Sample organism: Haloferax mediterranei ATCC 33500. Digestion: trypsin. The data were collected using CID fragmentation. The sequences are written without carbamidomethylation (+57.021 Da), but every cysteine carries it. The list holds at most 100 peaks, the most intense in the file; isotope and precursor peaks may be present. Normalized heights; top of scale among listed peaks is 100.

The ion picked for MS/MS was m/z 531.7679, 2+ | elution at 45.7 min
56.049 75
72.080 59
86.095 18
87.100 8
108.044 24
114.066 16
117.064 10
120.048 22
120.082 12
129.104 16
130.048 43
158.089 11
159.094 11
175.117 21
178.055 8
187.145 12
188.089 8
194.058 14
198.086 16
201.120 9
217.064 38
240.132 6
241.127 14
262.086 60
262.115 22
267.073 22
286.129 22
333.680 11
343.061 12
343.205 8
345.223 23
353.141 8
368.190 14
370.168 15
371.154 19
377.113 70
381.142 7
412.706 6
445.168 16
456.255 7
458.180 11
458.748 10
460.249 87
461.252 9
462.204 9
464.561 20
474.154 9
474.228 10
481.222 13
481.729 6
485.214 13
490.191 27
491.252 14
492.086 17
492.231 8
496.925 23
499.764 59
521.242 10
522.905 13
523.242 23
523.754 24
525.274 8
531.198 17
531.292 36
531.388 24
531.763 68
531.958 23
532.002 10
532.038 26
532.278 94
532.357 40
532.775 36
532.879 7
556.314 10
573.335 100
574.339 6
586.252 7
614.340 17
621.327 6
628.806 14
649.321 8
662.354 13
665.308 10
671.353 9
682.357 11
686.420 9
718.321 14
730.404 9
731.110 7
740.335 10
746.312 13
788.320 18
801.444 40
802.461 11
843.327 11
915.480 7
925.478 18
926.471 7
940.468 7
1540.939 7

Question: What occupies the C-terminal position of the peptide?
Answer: Arginine (R)

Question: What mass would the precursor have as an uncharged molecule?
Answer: 1061.521 Da, from (m/z − 1.00728) × 2.

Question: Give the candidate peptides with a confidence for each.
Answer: M(+15.99)NDLIDVAR (99%)

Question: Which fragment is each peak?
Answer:
72.08  Imm-V
86.10  Imm-L/I
120.05  a1
158.09  y1-NH3
175.12  y1
198.09  b2-CH4SO
262.09  b2
345.22  y3
377.11  b3
460.25  y4
461.25  y4 isotope
490.19  b4
499.76  parent-CH4SO++
523.24  parent-NH3++
531.76  parent++
556.31  y5-NH3
573.34  y5
574.34  y5 isotope
586.25  b5-NH3
686.42  y6
718.32  b6
801.44  y7
915.48  y8

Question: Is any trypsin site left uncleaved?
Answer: Missed cleavages: none.

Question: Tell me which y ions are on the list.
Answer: y1, y3, y4, y5, y6, y7 and y8.